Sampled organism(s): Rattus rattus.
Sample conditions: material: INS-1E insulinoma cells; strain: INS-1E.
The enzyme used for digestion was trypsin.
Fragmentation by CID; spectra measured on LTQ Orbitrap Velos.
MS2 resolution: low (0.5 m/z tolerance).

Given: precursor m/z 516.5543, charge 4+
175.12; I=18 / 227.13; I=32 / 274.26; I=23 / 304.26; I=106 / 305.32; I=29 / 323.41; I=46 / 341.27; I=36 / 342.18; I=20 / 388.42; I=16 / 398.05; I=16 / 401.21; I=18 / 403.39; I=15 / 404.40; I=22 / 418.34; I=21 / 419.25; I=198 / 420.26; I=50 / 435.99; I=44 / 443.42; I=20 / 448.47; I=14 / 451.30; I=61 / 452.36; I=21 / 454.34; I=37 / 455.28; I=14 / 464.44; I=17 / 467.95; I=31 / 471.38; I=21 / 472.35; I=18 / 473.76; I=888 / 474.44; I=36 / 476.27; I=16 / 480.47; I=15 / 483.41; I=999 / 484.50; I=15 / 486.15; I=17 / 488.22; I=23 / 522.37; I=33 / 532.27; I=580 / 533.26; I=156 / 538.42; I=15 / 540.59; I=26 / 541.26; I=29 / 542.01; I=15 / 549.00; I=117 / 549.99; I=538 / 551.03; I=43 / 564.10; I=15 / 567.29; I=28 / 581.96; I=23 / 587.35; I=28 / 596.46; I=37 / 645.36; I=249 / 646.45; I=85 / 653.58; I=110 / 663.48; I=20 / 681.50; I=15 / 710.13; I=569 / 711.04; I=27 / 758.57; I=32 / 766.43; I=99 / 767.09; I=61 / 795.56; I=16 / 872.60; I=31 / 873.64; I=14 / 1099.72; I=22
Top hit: (itraq8)-DLK(itraq8)PENLLLDER 85%; or (itraq8)-DIK(itraq8)PENLLLDER 10%
These differ only by I and L, which have the same mass.
PTMs: an iTRAQ 8-plex tag on the N-terminus and an iTRAQ 8-plex tag on K3; Share of listed intensity explained: 64%; Bonds covered: 8 of 11; Order not fixed by the main ion series: L2-K3, P4-E5, E11-R12
Ions assigned, taking the likeliest candidate:
175.12; I=18 "none" / 227.13; I=32 "none" / 274.26; I=23 "none" / 304.26; I=106 "y(2)" / 305.32; I=29 "none" / 323.41; I=46 "none" / 341.27; I=36 "none" / 342.18; I=20 "none" / 388.42; I=16 "none" / 398.05; I=16 "none" / 401.21; I=18 "none" / 403.39; I=15 "none" / 404.40; I=22 "none" / 418.34; I=21 "none" / 419.25; I=198 "y(3)" / 420.26; I=50 "b(1)" / 435.99; I=44 "none" / 443.42; I=20 "none" / 448.47; I=14 "none" / 451.30; I=61 "none" / 452.36; I=21 "none" / 454.34; I=37 "none" / 455.28; I=14 "none" / 464.44; I=17 "none" / 467.95; I=31 "none" / 471.38; I=21 "none" / 472.35; I=18 "none" / 473.76; I=888 "none" / 474.44; I=36 "none" / 476.27; I=16 "none" / 480.47; I=15 "none" / 483.41; I=999 "b(3)(2+)" / 484.50; I=15 "none" / 486.15; I=17 "none" / 488.22; I=23 "none" / 522.37; I=33 "none" / 532.27; I=580 "y(4)" / 533.26; I=156 "none" / 538.42; I=15 "none" / 540.59; I=26 "none" / 541.26; I=29 "none" / 542.01; I=15 "none" / 549.00; I=117 "y(11)(3+)" / 549.99; I=538 "y(9)(2+)" / 551.03; I=43 "none" / 564.10; I=15 "none" / 567.29; I=28 "none" / 581.96; I=23 "none" / 587.35; I=28 "none" / 596.46; I=37 "b(5)(2+)" / 645.36; I=249 "y(5)" / 646.45; I=85 "y(5) iso1" / 653.58; I=110 "b(6)(2+)" / 663.48; I=20 "none" / 681.50; I=15 "none" / 710.13; I=569 "b(7)(2+)" / 711.04; I=27 "none" / 758.57; I=32 "y(6)" / 766.43; I=99 "b(8)(2+) or y(10)(2+)" / 767.09; I=61 "none" / 795.56; I=16 "none" / 872.60; I=31 "y(7)" / 873.64; I=14 "y(7) iso1" / 1099.72; I=22 "none"